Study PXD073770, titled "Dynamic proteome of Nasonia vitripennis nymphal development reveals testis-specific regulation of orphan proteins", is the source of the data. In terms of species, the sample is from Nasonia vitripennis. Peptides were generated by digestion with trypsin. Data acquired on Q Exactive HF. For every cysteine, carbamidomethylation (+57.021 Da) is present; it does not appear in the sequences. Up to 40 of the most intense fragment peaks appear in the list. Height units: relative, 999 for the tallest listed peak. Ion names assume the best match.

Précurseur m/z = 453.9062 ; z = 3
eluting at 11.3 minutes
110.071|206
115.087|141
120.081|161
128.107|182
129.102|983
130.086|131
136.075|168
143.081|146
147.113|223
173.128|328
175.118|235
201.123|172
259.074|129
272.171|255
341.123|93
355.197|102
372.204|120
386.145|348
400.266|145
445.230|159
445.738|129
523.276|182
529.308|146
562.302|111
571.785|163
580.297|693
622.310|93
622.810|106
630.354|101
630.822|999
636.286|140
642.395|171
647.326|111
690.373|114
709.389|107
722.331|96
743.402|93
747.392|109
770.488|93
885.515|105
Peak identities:
a2: 173.128
y1: 175.118
b2: 201.123
y2: 272.171
internal EKP: 355.197
y3: 400.266
y8²⁺: 523.276
y4: 529.308
y9-NH3²⁺: 571.785
y9²⁺: 580.297
y10-NH3²⁺: 622.310
y10-NH3²⁺ 13C: 622.810
y10²⁺: 630.822
y5: 642.395
y6: 770.488
y7: 885.515
Interpretation: VTNCDKLEKPR (prob. 0.99)
Formula: C56H98N18O19S | Calculated mass: 1358.6976 Da | Precursor mass error: -0.6 ppm | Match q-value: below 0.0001 | Protein match: Chitin-binding type-2 domain-containing protein (100122740, A0A7M7LJH6) | Protein positions: 91-101 | Organism: Nasonia vitripennis